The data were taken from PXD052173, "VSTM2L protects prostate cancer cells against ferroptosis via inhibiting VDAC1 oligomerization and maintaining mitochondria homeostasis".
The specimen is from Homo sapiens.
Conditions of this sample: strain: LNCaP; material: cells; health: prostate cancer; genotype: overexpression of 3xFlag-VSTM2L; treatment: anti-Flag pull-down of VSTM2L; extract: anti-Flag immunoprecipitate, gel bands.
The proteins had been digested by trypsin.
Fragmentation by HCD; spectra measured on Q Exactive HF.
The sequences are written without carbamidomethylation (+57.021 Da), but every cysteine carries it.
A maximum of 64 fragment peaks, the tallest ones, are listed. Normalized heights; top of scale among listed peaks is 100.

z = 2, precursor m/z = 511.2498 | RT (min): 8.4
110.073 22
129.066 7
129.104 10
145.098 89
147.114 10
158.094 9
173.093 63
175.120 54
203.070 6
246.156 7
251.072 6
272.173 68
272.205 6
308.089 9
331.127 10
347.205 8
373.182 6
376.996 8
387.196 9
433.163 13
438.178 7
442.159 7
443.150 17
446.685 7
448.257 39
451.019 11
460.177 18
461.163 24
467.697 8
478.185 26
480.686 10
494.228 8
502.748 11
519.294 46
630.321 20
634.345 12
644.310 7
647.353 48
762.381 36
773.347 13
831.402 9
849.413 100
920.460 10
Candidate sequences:
1) TASDQATTAR (99%)
Modified residues: none
Elemental formula: C39H68N14O18
Error: +1.4 ppm
Protein match: Eukaryotic translation initiation factor 4E type 2 (EIF4E2, O60573)
Residues: 186-195
Organism: Homo sapiens
Observed mass: 1020.485 Da
Residues whose order the peaks leave open: none
Peaks accounted for: a2 (145.10), y1-NH3 (158.09), b2 (173.09), y1 (175.12), y2 (246.16), internal-SDQ (331.13), y3 (347.21), y7-NH3++ (373.18), y4 (448.26), y5 (519.29), y6-NH3 (630.32), y6 (647.35), y7 (762.38), y8-H2O (831.40), y8 (849.41), y9 (920.46)